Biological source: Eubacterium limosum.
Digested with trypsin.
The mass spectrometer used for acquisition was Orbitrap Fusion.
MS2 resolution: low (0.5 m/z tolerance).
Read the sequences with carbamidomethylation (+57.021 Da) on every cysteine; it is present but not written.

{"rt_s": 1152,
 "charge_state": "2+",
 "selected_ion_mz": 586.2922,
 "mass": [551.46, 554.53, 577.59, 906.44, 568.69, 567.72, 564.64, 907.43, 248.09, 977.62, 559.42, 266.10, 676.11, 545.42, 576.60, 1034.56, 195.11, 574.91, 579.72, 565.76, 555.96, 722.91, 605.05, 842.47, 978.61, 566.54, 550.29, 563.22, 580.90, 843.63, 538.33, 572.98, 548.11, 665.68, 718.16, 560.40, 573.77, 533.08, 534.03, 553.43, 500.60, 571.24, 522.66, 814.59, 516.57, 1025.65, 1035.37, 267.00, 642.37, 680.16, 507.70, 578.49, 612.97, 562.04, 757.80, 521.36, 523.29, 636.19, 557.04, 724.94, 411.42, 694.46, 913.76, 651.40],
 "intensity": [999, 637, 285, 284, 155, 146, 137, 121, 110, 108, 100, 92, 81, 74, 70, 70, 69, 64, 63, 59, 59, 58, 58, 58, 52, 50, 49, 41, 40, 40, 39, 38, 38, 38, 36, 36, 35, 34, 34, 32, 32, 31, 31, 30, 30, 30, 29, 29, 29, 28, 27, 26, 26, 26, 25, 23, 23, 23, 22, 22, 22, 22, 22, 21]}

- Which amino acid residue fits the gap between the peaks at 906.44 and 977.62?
  Gap 71.18: alanine (A), residue mass 71.04.

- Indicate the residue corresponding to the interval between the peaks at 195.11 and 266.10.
  The residue matching the gap of 70.99 is alanine (A), residue mass 71.04.

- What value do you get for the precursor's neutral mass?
  In daltons, 1170.570, from (m/z − 1.00728) × 2.

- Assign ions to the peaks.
  906.44 y8+, 977.62 y9+ +A, 1034.56 y10+ +G, 195.11 b2+ +HG, 266.10 b3+ +A, 550.29 y5-NH3+, 248.09 b3-H2O+, 577.59 precursor-H2O++, 907.43 y8+ isotope, 978.61 y9+ isotope, 1035.37 y10+ isotope

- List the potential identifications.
  HGAPELSM(+15.99)SVK
Est. probability: 99%

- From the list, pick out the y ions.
  y8, y9 and y10.